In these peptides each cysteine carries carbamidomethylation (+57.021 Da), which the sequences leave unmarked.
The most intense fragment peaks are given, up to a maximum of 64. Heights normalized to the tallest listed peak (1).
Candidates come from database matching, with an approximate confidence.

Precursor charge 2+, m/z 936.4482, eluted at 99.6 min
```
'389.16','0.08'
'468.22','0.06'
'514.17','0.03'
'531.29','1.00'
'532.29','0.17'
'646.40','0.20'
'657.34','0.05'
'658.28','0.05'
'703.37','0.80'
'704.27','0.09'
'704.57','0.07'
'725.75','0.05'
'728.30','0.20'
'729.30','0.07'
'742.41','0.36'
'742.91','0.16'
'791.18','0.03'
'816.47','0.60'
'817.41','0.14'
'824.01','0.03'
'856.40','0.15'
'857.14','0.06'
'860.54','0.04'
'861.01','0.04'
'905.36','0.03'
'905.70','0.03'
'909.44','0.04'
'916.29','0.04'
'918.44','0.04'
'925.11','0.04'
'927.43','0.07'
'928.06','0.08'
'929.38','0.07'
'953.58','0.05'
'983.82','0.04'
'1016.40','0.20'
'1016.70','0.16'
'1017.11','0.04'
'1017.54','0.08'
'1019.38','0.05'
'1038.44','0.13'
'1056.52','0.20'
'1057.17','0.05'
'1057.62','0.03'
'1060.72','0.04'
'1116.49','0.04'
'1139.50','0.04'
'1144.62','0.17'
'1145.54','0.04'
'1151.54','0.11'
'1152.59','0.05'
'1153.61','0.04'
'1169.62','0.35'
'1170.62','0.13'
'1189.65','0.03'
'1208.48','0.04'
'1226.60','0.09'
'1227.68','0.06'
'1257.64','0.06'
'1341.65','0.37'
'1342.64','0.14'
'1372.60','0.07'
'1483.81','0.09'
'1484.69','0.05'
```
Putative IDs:
1) GEERGVEVAWGGGGEGAVR (prob. 0.90)
Modifications: none
Chemical formula: C78H122N26O28
Theoretical neutral mass: 1870.8922 Da
Intensity explained: 32%
Backbone bonds with an ion: 2 of 18
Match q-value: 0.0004
Protein's organism: Prymnesium parvum
Measured neutral mass: 1870.882 Da
Ions assigned: [(531.29, "y5"), (1341.65, "b14"), (742.41, "y9-NH3"), (1016.40, "y11"), (532.29, "y5 isotope"), (856.40, "b8"), (1342.64, "b14 isotope"), (1226.60, "y13-H2O"), (909.44, "b9-H2O")]

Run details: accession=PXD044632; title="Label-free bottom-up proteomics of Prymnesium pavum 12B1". Sample organism: Prymnesium parvum. Experimental condition: strain: 12B1; material: lyophilized cell pellet; extract: tryptic peptides (urea/SDS lysate). Digestion enzyme: trypsin. These are CID spectra acquired on Orbitrap Fusion. Fragment tolerance: 0.5 m/z.